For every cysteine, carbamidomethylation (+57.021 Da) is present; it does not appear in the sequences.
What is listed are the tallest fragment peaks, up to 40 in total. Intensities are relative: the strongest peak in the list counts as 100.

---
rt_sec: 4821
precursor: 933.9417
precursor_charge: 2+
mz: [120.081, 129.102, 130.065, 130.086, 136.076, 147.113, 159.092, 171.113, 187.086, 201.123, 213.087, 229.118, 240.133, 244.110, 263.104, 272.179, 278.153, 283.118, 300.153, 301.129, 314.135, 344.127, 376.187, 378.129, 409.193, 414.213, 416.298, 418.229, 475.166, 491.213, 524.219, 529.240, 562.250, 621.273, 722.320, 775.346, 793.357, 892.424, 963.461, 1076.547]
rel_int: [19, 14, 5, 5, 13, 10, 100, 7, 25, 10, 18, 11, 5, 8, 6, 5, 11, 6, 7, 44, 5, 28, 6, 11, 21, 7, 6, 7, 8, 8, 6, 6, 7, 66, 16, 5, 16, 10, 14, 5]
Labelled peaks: 147.113 -> y1 +K | 278.153 -> y2 +M | 409.193 -> y3 +M | 524.219 -> y4 +D | 621.273 -> y5 +P | 722.320 -> y6 +T | 793.357 -> y7 +A | 892.424 -> y8 +V | 963.461 -> y9 +A | 1076.547 -> y10 +I | 301.129 -> b3 +GGW | 414.213 -> b4 +L | 529.240 -> b5 +D | 129.102 -> y1-H2O | 130.086 -> y1-NH3 | 775.346 -> y7-H2O | 283.118 -> b3-H2O | 171.113 -> internal AV | 201.123 -> internal LD-CO | 213.087 -> internal PD | 229.118 -> internal LD | 244.110 -> internal GW | 263.104 -> internal DF | 300.153 -> internal DIA | 314.135 -> internal TPD | 344.127 -> internal PDM | 376.187 -> internal LDF | 378.129 -> internal DFD | 475.166 -> internal PDMM | 491.213 -> internal LDFD | 120.081 -> immonium F | 159.092 -> immonium W
Candidates:
* GGWLDFDIAVATPDMMK | 99%
Mods: none; Elemental formula: C84H127N19O25S2; Mass error: -0.2 ppm; Share of listed intensity explained: 88%; Backbone bonds with an ion: 13 of 16; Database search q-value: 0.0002; From protein: Large ribosomal subunit protein uL1 (rplA, Q73JJ4); Taxon: Treponema denticola; Precursor neutral mass: 1865.869 Da; Order not shown by the fragments: G1-W3, F6-D7

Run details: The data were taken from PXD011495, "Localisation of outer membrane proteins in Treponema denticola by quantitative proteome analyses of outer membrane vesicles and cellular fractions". Source species: Treponema denticola ATCC 35405. Sample details: strain: ATCC 35405. Peptides were produced with trypsin as the protease. Instrument of acquisition: Q Exactive.